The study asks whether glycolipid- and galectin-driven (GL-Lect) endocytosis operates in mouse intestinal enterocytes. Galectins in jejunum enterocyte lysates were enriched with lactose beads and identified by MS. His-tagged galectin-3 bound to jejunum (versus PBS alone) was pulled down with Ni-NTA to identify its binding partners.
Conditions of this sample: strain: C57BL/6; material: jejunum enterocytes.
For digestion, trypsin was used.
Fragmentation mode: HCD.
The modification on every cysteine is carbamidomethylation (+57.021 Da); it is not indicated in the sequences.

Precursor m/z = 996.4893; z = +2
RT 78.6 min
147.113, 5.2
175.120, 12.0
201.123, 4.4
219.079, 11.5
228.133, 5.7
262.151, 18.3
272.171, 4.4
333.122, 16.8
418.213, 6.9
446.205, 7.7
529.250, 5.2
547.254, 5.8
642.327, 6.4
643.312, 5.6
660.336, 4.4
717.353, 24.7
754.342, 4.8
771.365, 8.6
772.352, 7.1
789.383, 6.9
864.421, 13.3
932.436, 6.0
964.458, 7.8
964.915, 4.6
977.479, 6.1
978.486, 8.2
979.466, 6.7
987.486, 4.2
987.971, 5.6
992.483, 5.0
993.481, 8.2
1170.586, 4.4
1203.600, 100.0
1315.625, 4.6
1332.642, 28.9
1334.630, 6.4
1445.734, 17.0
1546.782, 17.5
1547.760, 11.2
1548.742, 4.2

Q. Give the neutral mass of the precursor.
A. 1990.964 Da, from (m/z − 1.00728) × 2.

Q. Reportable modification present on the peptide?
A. Yes, modified as follows: oxidation on M2.

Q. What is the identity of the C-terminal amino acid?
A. Arginine, i.e. R.

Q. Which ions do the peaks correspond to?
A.
| m/z | ion |
|---|---|
| 1203.600 | y11 |
| 1332.642 | y12 |
| 717.353 | y7 |
| 262.151 | y2 |
| 1546.782 | y14 |
| 1445.734 | y13 |
| 333.122 | b3 |
| 864.421 | y8 |
| 175.120 | y1 |
| 219.079 | b2 |
| 771.365 | b7-H2O |
| 446.205 | b4 |
| 772.352 | b7-NH3 |
| 418.213 | a4 |
| 789.383 | b7 |
| 642.327 | b6-H2O |
| 547.254 | b5 |
| 228.133 | int NL |
| 643.312 | b6-NH3 |
| 987.971 | precursor-NH3^2 |
| 529.250 | b5-H2O |
| 1315.625 | y12-NH3 |
| 660.336 | b6 |
| 987.486 | precursor-H2O^2 |

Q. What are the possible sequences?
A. AM[Oxidation]NLTLEPEIFPAATDSR [99%]

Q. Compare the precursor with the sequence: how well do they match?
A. The theoretical value, m/z 996.4908, yields a relative error of -1.5 ppm.

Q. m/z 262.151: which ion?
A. That's y2 at m/z 262.151, in other words the last 2 residues (SR), charge 1+.